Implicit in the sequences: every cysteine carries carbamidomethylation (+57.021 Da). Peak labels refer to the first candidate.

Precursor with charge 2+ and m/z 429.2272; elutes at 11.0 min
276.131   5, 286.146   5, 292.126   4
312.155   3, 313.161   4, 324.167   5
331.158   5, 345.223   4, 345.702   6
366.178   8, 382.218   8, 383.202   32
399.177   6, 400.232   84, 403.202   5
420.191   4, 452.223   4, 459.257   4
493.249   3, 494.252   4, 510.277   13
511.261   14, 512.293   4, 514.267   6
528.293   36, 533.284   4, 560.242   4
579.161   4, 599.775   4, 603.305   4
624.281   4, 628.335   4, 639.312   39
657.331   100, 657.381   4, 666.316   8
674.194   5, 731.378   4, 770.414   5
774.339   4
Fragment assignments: 400.232 [y3 +PQR] | 528.293 [y4 +Q] | 657.331 [y5 +E] | 770.414 [y6 +L] | 286.146 [y2-NH3] | 382.218 [y3-H2O] | 383.202 [y3-NH3] | 510.277 [y4-H2O] | 511.261 [y4-NH3] | 639.312 [y5-H2O] | 312.155 [b3-H2O] | 666.316 [b6-NH3]
Candidates: {"SLEQPQR": "almost certain, 99%"}
Chemical formula: C35H60N12O13; Error: -0.5 ppm; Intensity explained: 74%; Bond coverage: 4 of 6; Protein's organism: Caulobacter vibrioides; Order not shown by the fragments: P5-R7

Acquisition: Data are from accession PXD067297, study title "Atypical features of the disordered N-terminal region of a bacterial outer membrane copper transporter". Species of origin: Caulobacter vibrioides NA1000. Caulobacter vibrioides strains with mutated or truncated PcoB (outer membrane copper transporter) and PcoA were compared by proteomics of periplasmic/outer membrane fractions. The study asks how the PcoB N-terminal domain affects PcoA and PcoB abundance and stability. Recorded for this sample: strain: NA1000; medium: PYE. The proteins underwent trypsin digestion. The peptides were measured on timsTOF Pro.